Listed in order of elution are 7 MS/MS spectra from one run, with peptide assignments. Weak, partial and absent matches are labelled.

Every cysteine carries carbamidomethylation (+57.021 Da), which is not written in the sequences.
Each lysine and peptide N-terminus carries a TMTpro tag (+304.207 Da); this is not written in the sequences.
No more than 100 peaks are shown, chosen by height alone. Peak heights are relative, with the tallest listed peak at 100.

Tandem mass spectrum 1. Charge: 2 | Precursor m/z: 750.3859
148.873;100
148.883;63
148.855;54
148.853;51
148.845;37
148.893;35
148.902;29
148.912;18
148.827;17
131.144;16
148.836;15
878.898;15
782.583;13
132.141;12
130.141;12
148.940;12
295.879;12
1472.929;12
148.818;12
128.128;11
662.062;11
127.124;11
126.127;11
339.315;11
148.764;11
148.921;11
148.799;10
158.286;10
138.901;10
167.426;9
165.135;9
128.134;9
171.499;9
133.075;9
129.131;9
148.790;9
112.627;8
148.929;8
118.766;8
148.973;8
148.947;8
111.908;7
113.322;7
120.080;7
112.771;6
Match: none found

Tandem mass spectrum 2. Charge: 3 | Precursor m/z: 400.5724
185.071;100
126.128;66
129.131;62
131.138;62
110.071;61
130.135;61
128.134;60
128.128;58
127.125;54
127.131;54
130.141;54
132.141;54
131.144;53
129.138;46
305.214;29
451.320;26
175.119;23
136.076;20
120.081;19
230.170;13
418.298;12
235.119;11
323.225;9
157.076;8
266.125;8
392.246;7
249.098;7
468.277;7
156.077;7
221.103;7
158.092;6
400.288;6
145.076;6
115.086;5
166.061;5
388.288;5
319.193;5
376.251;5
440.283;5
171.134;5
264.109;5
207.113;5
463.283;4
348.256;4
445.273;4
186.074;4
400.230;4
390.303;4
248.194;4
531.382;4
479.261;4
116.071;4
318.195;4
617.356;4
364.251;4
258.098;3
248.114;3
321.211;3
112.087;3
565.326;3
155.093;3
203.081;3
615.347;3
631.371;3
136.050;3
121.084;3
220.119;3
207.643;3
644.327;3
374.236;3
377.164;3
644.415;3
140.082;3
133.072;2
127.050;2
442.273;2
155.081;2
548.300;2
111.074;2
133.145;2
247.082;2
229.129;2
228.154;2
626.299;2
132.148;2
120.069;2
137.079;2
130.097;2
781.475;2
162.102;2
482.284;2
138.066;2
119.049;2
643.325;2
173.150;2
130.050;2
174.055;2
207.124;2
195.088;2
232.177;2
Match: not identified

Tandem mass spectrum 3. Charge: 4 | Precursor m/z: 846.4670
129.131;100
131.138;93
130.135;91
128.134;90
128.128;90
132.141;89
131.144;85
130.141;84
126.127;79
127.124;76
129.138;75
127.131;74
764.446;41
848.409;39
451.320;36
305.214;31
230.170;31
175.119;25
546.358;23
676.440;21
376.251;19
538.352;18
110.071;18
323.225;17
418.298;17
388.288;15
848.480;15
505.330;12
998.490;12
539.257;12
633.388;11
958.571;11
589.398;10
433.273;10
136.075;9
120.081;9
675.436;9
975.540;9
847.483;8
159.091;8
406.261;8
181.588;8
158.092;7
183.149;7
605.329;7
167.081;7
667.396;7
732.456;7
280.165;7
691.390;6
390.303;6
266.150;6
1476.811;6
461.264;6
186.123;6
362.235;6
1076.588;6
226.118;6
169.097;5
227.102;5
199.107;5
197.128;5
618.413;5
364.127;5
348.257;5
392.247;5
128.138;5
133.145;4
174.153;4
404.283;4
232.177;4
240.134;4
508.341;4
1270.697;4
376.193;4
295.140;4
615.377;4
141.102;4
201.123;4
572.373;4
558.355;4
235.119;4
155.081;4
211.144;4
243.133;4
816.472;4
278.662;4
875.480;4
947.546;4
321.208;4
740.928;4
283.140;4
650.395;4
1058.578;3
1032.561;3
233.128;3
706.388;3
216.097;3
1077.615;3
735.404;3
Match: unidentified

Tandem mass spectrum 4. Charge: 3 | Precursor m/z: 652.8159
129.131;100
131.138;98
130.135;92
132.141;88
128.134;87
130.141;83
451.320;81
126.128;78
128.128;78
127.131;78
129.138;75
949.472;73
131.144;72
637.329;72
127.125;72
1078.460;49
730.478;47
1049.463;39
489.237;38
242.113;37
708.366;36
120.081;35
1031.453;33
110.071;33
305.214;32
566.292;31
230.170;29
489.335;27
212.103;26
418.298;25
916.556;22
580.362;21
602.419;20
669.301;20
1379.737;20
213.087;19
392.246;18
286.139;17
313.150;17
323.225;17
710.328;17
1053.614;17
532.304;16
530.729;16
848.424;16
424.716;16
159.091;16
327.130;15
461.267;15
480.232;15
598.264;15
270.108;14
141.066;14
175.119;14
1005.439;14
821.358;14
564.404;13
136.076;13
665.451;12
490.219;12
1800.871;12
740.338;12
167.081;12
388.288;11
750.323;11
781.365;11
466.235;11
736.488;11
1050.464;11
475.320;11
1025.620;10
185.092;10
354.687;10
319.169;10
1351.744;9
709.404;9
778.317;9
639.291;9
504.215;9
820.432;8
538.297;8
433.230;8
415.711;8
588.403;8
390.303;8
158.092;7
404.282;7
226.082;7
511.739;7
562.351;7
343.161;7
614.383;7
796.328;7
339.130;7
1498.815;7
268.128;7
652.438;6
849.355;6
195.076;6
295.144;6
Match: no peptide assigned

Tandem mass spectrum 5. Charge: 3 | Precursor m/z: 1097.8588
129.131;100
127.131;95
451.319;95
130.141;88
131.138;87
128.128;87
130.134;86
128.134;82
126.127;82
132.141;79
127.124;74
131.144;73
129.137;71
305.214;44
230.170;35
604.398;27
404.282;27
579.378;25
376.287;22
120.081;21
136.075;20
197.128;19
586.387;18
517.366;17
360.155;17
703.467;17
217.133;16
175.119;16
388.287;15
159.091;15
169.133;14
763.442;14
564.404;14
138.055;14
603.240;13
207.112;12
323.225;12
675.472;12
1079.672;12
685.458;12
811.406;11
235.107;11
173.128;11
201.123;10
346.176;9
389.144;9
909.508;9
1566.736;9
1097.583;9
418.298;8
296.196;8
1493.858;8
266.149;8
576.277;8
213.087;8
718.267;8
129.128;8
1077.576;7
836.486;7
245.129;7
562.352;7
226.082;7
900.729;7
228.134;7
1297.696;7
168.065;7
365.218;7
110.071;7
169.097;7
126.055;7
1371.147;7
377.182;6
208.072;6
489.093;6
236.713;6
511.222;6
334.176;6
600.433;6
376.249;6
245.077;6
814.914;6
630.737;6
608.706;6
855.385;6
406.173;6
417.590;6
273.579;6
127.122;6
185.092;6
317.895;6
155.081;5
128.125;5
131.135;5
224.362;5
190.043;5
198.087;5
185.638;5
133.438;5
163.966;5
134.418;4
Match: no peptide assigned

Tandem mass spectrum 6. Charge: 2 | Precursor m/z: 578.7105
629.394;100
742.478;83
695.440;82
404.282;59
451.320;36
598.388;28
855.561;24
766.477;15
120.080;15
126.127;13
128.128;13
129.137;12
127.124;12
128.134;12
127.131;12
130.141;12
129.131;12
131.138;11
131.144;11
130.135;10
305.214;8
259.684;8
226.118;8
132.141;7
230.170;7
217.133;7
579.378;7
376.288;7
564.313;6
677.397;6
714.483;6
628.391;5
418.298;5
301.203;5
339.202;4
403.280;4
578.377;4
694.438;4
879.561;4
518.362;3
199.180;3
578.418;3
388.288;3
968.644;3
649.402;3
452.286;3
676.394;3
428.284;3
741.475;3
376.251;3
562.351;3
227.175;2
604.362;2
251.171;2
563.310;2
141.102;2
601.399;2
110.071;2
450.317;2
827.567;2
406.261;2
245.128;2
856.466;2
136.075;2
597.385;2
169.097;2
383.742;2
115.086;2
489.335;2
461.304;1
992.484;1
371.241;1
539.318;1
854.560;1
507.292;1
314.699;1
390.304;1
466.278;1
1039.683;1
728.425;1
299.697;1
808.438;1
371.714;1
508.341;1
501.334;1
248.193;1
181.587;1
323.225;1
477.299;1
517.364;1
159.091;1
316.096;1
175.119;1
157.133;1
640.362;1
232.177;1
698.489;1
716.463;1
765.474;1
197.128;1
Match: unassigned
Several fragments fit a peptide of similar m/z: VPQLLIAPFK (3+), giving y1 = 451.320, b2 = 501.334, y2 = 598.388, b3 = 629.394, y3 = 695.440, b4 = 742.478, y4 = 766.477, b5 = 855.561, y5 = 879.561, b6 = 968.644, b7 = 1039.683

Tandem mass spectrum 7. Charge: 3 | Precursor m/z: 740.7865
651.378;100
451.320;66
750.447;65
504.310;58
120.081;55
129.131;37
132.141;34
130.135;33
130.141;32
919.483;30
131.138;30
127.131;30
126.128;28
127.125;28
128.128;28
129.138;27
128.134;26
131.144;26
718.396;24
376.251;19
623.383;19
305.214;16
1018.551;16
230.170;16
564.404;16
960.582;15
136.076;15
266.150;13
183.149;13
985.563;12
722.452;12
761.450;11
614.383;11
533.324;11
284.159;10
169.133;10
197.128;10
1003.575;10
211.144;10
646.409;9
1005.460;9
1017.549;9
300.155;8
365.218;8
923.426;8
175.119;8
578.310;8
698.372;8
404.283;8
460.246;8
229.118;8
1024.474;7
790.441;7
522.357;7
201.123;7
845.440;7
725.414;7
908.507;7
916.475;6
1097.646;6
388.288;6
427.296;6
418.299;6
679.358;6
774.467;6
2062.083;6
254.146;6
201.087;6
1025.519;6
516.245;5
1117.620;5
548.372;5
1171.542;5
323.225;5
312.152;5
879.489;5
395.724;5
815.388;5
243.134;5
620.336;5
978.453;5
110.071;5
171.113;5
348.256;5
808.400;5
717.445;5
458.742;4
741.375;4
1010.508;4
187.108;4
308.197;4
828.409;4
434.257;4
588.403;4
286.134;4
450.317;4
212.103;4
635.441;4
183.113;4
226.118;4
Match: EVIQQTLAAIVDAIK
ID confidence: 90%
Assignments: tag reporter = 126.128, tag reporter = 127.125, tag reporter = 127.131, tag reporter = 128.128, tag reporter = 128.134, tag reporter = 129.131, tag reporter = 129.138, tag reporter = 130.135, tag reporter = 130.141, tag reporter = 131.138, tag reporter = 131.144, tag reporter = 132.141, tag ion = 305.214, b1 = 434.257, y1 = 451.320, b2 = 533.324, y2 = 564.404, y3 = 635.441, b3 = 646.409, b4 = 774.467, b6-H2O = 985.563, b6 = 1003.575

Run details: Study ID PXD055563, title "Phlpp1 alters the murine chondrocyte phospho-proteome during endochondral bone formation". Species sampled: Mus musculus. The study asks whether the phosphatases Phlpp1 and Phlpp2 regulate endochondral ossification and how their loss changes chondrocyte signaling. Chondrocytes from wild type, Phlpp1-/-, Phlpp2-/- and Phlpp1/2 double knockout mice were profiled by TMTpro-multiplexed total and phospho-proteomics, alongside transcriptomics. Sample conditions: material: chondrocytes; extract: total protein (unenriched); fraction: 06. The peptides come from proteins digested with trypsin. MS used: Orbitrap Fusion Lumos.